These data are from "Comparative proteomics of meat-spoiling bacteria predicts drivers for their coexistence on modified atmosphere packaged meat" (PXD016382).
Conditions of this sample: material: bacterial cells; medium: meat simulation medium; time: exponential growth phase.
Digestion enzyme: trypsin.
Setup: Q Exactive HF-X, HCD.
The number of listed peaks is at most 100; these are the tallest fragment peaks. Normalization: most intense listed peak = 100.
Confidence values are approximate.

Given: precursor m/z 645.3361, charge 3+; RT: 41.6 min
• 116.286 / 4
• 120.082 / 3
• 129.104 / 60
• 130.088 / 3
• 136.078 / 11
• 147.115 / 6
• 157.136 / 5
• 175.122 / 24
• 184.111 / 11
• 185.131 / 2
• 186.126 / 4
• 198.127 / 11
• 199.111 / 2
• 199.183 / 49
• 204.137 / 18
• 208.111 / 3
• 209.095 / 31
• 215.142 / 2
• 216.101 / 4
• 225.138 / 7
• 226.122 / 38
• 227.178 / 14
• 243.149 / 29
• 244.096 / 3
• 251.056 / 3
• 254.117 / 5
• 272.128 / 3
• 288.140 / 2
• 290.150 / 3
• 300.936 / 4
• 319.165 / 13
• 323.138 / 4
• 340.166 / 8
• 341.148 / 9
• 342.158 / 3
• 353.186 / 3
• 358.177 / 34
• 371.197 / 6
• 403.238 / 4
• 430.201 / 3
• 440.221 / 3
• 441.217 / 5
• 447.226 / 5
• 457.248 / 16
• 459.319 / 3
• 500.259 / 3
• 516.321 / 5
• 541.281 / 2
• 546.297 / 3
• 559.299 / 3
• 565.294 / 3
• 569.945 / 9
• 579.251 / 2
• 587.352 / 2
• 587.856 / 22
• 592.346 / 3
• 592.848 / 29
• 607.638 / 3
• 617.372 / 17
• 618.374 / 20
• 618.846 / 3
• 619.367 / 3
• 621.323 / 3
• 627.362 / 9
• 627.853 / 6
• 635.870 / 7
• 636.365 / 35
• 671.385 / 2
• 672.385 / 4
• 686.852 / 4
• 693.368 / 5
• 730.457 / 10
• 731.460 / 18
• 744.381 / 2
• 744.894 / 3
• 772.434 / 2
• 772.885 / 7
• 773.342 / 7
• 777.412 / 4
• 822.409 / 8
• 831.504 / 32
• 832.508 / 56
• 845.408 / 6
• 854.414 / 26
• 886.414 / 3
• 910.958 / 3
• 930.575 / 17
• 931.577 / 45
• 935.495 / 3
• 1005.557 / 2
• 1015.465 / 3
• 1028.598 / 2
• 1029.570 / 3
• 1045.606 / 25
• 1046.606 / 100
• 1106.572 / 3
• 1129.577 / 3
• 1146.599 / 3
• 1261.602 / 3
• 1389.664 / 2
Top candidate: LIYGDKDGHIEFVQN[Deamidated]GK
Certainty: 0.99
PTMs: deamidation on N15
Theoretical neutral mass: 1932.9581 Da
Precursor error: +14.6 ppm
Explained intensity: 26%
Residues whose order the peaks leave open: G4-D5, K6-D7, G8-H9
Labelled peaks:
* 120.082 = immonium F
* 129.104 = y1-H2O
* 130.088 = y1-NH3
* 136.078 = immonium Y
* 147.115 = y1
* 186.126 = y2-H2O
* 199.183 = a2
* 204.137 = y2
* 227.178 = b2
* 319.165 = y3
* 430.201 = y4-NH3
* 447.226 = y4
* 500.259 = b9 2+
* 546.297 = y5
* 565.294 = y10 2+
* 569.945 = y15 3+
* 607.638 = y16 3+
* 621.323 = b11 2+
* 672.385 = b6-H2O
* 686.852 = y12 2+
* 693.368 = y6
* 772.885 = y14 2+
* 822.409 = y7
* 845.408 = b8-NH3
* 854.414 = y15 2+
* 910.958 = y16 2+
* 935.495 = y8
* 1129.577 = y10